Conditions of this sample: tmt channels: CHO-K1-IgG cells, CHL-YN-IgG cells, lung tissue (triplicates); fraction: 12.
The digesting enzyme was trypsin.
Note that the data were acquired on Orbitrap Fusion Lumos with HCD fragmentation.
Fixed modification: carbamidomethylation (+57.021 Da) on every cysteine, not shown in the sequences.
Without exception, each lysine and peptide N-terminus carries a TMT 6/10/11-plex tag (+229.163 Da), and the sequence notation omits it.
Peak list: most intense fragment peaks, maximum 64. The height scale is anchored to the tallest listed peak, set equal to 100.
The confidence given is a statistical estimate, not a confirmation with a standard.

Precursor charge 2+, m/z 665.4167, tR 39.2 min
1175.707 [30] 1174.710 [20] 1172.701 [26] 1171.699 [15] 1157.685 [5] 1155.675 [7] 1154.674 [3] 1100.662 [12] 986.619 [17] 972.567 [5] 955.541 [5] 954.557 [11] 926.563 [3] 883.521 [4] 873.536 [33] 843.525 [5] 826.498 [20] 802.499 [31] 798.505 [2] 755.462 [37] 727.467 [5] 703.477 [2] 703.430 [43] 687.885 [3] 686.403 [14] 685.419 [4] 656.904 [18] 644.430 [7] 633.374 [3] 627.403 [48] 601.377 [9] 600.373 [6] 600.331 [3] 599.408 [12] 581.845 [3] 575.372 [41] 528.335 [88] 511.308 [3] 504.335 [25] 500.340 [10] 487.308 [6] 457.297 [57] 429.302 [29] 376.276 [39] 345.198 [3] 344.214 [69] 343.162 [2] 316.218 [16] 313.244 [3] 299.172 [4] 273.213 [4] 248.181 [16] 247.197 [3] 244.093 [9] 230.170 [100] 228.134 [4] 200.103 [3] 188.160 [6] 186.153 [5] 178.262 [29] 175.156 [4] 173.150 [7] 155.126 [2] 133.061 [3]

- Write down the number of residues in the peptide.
  8 residues long.

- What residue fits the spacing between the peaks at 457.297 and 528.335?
  A residue mass of 71.037, that of alanine (A), matches the observed gap of 71.038.

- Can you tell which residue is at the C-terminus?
  Lysine, K.

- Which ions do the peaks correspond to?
  200.103  int QA
228.134  int VQ
230.170  whole tag
299.172  int AVQ
316.218  a1
344.214  b1
376.276  y1
429.302  a2
457.297  b2
487.308  y2-NH3
500.340  a3
504.335  y2
511.308  b3-NH3
528.335  b3
575.372  y3
599.408  a4
627.403  b4
656.904  parent-NH3²⁺
685.419  y4-H2O
686.403  y4-NH3
703.430  y4
727.467  a5
755.462  b5
798.505  a6
802.499  y5
826.498  b6
873.536  y6
926.563  a7
954.557  b7
986.619  y7

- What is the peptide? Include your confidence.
  NLAVQAQK
Est. probability: 99%